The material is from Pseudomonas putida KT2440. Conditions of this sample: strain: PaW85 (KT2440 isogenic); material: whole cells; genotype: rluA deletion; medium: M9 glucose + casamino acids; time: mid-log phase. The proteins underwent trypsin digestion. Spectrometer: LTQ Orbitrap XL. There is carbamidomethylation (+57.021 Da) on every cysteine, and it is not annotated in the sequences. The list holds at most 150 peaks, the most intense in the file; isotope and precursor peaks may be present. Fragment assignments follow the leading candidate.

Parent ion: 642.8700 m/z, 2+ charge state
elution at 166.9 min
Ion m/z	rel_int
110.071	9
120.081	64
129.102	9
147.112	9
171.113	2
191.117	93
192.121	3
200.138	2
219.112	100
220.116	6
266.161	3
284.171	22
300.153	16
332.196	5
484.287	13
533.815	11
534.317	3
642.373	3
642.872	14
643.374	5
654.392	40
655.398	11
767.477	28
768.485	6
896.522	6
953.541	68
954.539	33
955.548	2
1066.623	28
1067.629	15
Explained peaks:
* 110.071 = imm(H)
* 120.081 = imm(F)
* 129.102 = y1-H2O
* 147.112 = y1
* 171.113 = int. LG
* 191.117 = a2
* 192.121 = a2 M+1
* 219.112 = b2
* 220.116 = b2 M+1
* 266.161 = y2-H2O
* 284.171 = y2
* 300.153 = int. LGE
* 332.196 = b3
* 484.287 = y4
* 533.815 = y10++
* 534.317 = y10++ M+1
* 642.872 = p++
* 643.374 = p++ M+1
* 654.392 = y6
* 655.398 = y6 M+1
* 767.477 = y7
* 768.485 = y7 M+1
* 896.522 = y8
* 953.541 = y9
* 954.539 = y9 M+1
* 955.548 = y9 M+2
* 1066.623 = y10
* 1067.629 = y10 M+1
Proposed sequence: AFLGELGLSLHK, probability 99%
Mods: none; Calculated monoisotopic mass: 1283.7238 Da; Precursor mass error: +1.3 ppm; Bond coverage: 8 of 11; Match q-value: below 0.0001; Neutral mass: 1283.725 Da; Order taken from the database: A1-F2, G7-L8, S9-L10